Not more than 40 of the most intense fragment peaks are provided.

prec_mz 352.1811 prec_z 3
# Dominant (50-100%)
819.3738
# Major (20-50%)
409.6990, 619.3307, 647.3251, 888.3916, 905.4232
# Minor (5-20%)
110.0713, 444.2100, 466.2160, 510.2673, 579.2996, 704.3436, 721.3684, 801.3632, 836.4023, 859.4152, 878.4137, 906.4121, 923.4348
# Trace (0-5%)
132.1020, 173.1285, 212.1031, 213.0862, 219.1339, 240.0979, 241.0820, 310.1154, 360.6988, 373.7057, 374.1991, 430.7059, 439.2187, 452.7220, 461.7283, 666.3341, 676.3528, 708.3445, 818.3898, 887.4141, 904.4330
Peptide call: QEIRHGDSI
Confidence in the match: fairly high, 90%
Modified residues: none
Precursor error: +1.1 ppm
Bond coverage: 3 of 8
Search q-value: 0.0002
Precursor neutral mass: 1053.521 Da
Marked peaks: 110.07 (imm(H)) | 132.10 (y1) | 219.13 (y2) | 240.10 (b2-H2O) | 241.08 (b2-NH3) | 310.12 (int(HGD)) | 409.70 (b7-H2O²⁺) | 466.22 (int(RHGD)) | 510.27 (b4-NH3) | 647.33 (b5-NH3) | 666.33 (y6-H2O) | 704.34 (b6-NH3) | 721.37 (b6) | 818.39 (b7-H2O) | 819.37 (b7-NH3) | 836.40 (b7) | 905.42 (b8-H2O) | 906.41 (b8-NH3) | 923.43 (b8)

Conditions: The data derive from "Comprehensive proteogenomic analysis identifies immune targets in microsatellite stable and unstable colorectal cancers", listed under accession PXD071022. The sample was obtained from Homo sapiens. Sample conditions: material: primary tumor tissue (large intestine); clinical group: mucinous adenocarcinoma; extract: HLA class I peptides (W6/32 immunoprecipitation). No protease step here; the peptides were measured undigested. The instrument was Orbitrap Ascend.